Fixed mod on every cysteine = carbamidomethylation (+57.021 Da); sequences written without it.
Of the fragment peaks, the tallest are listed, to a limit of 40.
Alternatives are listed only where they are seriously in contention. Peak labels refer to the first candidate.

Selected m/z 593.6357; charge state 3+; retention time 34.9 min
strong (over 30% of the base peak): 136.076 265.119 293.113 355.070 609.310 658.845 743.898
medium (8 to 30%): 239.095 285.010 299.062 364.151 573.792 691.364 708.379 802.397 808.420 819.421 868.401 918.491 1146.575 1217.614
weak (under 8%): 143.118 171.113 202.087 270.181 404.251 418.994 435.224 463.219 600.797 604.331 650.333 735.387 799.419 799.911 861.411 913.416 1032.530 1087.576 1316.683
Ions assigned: y14++ (743.898) | a2+ (265.119) | b2+ (293.113) | y12++ (658.845) | imm(Y) (136.076) | y11++ (609.310) | b3+ (364.151) | y13++ (708.379) | y15++ (808.420) | y7+ (819.421) | y6+ (691.364) | y11+ (1217.614) | y10+ (1146.575) | y7-NH3+ (802.397) | y8+ (918.491) | y10++ (573.792) | int. AVV (270.181) | y9+ (1032.530) | y14-NH3++ (735.387) | int. AV-CO (143.118) | y12-NH3++ (650.333) | y12+ (1316.683) | b4+ (463.219) | int. AV (171.113) | y15-NH3++ (799.911) | y3+ (404.251) | a4+ (435.224) | y15-H2O++ (799.419) | y5+ (604.331) | y11-NH3++ (600.797) | b8+ (861.411)
Assignment: YEAVVANNVQSAEKEK, high
Elemental formula: C76H123N21O28
Calculated monoisotopic mass: 1777.8846 Da
Explained intensity: 77%
Organism: Dehalococcoides mccartyi
Neutral mass: 1777.885 Da
Order not fixed by the main ion series: A12-E13, K14-K16

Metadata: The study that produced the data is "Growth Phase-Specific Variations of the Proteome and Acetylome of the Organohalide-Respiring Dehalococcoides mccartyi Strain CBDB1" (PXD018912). Organism(s): Dehalococcoides mccartyi CBDB1. The study examines how the proteome and the lysine acetylome of the organohalide-respiring bacterium Dehalococcoides mccartyi strain CBDB1 change across growth phases when it grows on 1,2,3-trichlorobenzene. Triplicate cultures were harvested in exponential and stationary phase. A second experiment also covered the inoculum and a control culture without electron acceptor, alongside transcript quantification of reductive dehalogenase genes. The sample: strain: CBDB1; material: cells; medium: carbonate-buffered synthetic medium with acetate, hydrogen and 1,2,3-trichlorobenzene. Digestion enzyme: trypsin.